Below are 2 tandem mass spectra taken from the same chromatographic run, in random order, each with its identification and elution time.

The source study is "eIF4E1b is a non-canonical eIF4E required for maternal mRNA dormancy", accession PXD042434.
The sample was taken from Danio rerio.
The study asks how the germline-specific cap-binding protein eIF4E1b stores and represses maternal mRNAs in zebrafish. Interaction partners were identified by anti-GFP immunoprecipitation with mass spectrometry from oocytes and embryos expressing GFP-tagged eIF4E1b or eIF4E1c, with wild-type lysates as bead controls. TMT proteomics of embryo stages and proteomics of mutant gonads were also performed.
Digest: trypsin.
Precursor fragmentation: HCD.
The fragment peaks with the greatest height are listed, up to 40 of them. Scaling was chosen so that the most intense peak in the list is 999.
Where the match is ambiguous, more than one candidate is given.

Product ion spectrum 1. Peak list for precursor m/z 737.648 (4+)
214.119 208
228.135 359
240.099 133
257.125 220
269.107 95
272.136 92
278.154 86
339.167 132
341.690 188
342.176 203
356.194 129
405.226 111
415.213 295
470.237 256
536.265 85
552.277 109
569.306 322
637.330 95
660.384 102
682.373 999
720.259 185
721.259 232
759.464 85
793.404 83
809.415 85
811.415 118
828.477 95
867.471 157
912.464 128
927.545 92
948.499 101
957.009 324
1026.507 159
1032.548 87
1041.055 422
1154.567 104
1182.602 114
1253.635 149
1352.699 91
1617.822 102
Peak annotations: 278.154: y2 +MK, 415.213: y3 +H, 682.373: y6 +PAV, 341.690: y6++, 811.415: y7 +E, 912.464: y8 +T, 1026.507: y9 +N, 1154.567: y10 +Q, 1253.635: y11 +V, 1352.699: y12 +V, 1617.822: y14 +HQ, 809.415: y14++, 957.009: y17++ +PVV, 1041.055: y19++ +PA, 214.119: b2 +NV, 342.176: b3 +Q, 470.237: b4 +Q, 569.306: b5 +V, 867.471: b8 +INA, 793.404: y7-H2O, 948.499: y17-NH3++, 1032.548: y19-NH3++, 552.277: b5-NH3, 228.135: int(VQ), 257.125: int(QQ), 269.107: int(HM), 356.194: int(VQQ), 405.226: int(PAVH), 536.265: int(PAVHM), 660.384: int(PVVHQV)
Interpretation: NVQQVINAPAPVVHQVVQNTEPAVHMK (near certain)
RT: 72.3 min

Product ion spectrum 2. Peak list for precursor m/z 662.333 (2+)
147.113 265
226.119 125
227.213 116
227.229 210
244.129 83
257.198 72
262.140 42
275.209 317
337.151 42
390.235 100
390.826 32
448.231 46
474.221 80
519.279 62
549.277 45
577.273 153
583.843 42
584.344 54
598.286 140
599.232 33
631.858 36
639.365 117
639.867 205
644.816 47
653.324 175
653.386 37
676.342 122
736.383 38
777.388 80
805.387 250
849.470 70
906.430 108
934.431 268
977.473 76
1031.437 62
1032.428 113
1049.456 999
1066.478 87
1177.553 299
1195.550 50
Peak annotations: 147.113: y1 +K, 275.209: y2 +K, 390.235: y3 +D, 519.279: y4 +E, 448.231: b3 +RYQ, 577.273: b4 +E, 676.342: b5 +V, 805.387: b6 +E, 934.431: b7 +E, 1049.456: b8 +D, 1177.553: b9 +K, 257.198: y2-H2O, 1031.437: b8-H2O, 1032.428: b8-NH3, 549.277: a4, 777.388: a6, 906.430: a7, 653.324: precursor-H2O++, 244.129: int(DK)
Interpretation: RYQEVEEDKK (near certain)
RT: 10.6 min